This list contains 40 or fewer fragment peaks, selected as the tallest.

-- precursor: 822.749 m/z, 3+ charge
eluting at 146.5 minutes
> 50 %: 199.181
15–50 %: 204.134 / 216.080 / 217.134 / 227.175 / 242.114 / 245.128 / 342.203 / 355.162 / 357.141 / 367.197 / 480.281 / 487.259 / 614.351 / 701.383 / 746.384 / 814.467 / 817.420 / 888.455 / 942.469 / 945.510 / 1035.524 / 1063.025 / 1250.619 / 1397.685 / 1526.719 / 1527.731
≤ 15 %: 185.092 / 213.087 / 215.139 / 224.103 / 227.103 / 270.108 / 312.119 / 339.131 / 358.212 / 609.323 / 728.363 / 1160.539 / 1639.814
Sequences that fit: {"LLDPGSPFLEFSQFAAHELYGK": "99%"}
PTMs: none
Formula: C117H168N26O33
Share of listed intensity explained: 76%
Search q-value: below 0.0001
Protein: Methylcrotonoyl-CoA carboxylase beta chain, mitochondrial (mccc2, A0A8C4H512)
Position in protein: 91-112
Organism: Dicentrarchus labrax
Order taken from the database: P4-S6, P7-F8, S12-Q13, G21-K22
Assigned peaks: 185.092 int. SP; 199.181 a2; 204.134 y2; 213.087 int. DP; 217.134 int. PF-CO; 224.103 int. PGS-H2O; 227.175 b2; 242.114 int. PGS; 245.128 int. PF; 270.108 int. DPG; 342.203 b3; 357.141 int. DPGS; 358.212 int. PFL; 367.197 y3; 480.281 y4; 487.259 int. PFLE; 609.323 y5; 746.384 y6; 817.420 y7; 888.455 y8; 942.469 y16++; 1035.524 y9; 1063.025 y19++; 1250.619 y11; 1397.685 y12; 1526.719 y13; 1527.731 y13 isotope; 1639.814 y14

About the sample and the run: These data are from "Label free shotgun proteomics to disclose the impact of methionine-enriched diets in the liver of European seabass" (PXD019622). Organism of origin: Dicentrarchus labrax. Cleaved with trypsin. Which instrument? Q Exactive.